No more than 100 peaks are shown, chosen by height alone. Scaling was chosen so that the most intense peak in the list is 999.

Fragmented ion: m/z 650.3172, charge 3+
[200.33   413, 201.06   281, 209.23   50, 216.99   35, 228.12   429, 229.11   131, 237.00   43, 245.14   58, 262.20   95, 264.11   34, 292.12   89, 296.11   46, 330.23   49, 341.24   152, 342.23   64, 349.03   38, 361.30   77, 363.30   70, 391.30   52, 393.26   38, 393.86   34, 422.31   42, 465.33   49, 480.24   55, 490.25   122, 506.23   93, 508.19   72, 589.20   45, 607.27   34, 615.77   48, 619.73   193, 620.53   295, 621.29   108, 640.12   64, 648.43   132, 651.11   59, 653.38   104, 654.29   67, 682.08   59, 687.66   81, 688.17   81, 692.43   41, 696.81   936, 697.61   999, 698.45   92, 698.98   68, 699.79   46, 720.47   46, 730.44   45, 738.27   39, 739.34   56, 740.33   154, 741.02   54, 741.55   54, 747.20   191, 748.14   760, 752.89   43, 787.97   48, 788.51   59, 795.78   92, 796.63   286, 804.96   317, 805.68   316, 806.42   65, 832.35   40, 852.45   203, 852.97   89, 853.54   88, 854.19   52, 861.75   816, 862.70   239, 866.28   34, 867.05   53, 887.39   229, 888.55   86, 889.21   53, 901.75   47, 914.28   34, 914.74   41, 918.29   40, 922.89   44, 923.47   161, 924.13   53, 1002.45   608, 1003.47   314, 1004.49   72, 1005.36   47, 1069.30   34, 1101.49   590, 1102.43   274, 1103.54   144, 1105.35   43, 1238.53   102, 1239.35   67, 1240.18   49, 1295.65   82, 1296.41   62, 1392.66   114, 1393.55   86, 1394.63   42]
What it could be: {"NLIDTPGHVDFSYEVSR": "99%"}
Mods: none; Molecular formula: C86H129N23O29; Mass error: -1.5 ppm; Matched intensity: 46%; Bond coverage: 14 of 16; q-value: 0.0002; Measured neutral mass: 1947.930 Da; Termini: one end was not made by the enzyme; Order not shown by the fragments: N1-L2, S16-R17
Labelled peaks:
228.12 → b2
245.14 → y2-NH3
262.20 → y2
341.24 → b3
361.30 → y3
490.25 → y4
619.73 → y10²⁺
653.38 → y5
696.81 → y12²⁺
730.44 → b13²⁺
740.33 → y6
747.20 → y13²⁺
804.96 → y14²⁺
852.45 → y15-H2O²⁺
861.75 → y15²⁺
887.39 → y7
888.55 → y7 13C
1002.45 → y8
1003.47 → y8 13C
1101.49 → y9
1102.43 → y9 13C
1238.53 → y10
1239.35 → y10 13C
1295.65 → y11
1392.66 → y12
1393.55 → y12 13C

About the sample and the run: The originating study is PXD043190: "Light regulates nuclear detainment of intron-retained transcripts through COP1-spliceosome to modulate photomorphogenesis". Sample source (organism): Arabidopsis thaliana. Protease for the digest: trypsin. MS2 spectra: HCD, acquired on Orbitrap Fusion. Fragment masses are of low resolution, good to about 0.5 m/z.